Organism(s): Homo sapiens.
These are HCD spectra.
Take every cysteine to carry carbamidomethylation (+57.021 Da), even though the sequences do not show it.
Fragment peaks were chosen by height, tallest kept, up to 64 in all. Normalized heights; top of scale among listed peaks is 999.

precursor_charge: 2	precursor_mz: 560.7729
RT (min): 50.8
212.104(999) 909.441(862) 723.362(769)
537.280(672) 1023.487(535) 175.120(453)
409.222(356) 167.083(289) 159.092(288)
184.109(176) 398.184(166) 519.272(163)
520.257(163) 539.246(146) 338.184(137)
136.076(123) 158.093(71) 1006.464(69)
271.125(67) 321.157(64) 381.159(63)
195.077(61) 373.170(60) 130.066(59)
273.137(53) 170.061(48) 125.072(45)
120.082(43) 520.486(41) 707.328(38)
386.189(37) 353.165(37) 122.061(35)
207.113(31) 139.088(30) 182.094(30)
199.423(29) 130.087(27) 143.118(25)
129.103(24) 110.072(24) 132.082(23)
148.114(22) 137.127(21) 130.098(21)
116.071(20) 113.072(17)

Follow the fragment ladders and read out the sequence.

Neutral precursor mass: 1119.531 Da, from m/z 560.7729 at charge 2+.

From the C-terminus, the y series, with water plus one proton (19.018) as its origin:
y1 175.120: +156.102 = R
y2 338.184: +163.064 = Y
y3 409.222: +71.038 = A
y4 537.280: +128.058 = Q
y5 723.362: +186.082 = W
y6 909.441: +186.079 = W
y7 1023.487: +114.046 = N
Remainder from the last y ion to MH+: 97.05 = P

b-ion series, N-terminus onward, starting at 1.007 (a proton):
b2 212.104: +211.097 = possibly N + P
b3 398.184: +186.080 = W

PNWWQAYR is the matched peptide, and its calculated mass is 1119.525 Da.

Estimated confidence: confident, 99%
Annotation:
136.076,imm. Y
158.093,y1-17
159.092,imm. W
175.120,y1
184.109,a2
195.077,b2-17
212.104,b2
321.157,y2-17
338.184,y2
373.170,int WW
381.159,b3-17
398.184,b3
409.222,y3
519.272,y4-18
520.257,y4-17
537.280,y4
723.362,y5
909.441,y6
1006.464,y7-17
1023.487,y7